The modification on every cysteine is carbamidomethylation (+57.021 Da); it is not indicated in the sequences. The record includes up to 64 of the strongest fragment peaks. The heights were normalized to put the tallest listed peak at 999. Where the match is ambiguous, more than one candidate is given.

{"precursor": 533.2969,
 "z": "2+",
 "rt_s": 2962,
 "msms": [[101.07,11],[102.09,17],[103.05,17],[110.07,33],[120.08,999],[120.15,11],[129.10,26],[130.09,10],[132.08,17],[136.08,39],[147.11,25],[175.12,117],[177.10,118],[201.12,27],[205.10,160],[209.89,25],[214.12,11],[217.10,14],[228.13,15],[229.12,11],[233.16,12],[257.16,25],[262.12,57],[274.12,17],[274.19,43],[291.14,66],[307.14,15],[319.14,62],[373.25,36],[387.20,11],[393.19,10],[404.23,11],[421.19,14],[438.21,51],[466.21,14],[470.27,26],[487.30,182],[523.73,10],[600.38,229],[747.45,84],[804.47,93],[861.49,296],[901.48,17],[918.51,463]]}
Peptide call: FGGGFINVVR
Confidence in the match: 99%
Elemental formula: C50H76N14O12 | Theoretical neutral mass: 1064.5767 Da | Precursor error: +2.4 ppm | Intensity explained: 89% | Source protein: RNA-binding protein 25-like isoform X1 (LOC116309075, A0A6P8J6Q8) | Measured neutral mass: 1064.579 Da | Cleavage: one end was not made by the enzyme | Residues the ladder does not order: none
Labelled peaks: 120.08 [F immonium], 918.51 [y9], 861.49 [y8], 600.38 [y5], 487.30 [y4], 205.10 [b2], 177.10 [a2], 175.12 [y1], 804.47 [y7], 747.45 [y6], 291.14 [a4], 319.14 [b4], 262.12 [b3], 438.21 [a5], 274.19 [y2], 373.25 [y3], 470.27 [y4-NH3], 257.16 [y2-NH3], 901.48 [y9-NH3], 228.13 [IN internal], 466.21 [b5], 214.12 [NV internal]

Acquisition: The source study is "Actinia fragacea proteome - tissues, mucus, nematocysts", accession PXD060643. The sample material stems from Actinia fragacea. Sample conditions: extract: SDT buffer protein extract, trypsin digest. Cleavage enzyme: trypsin. MS/MS acquired on Q Exactive HF.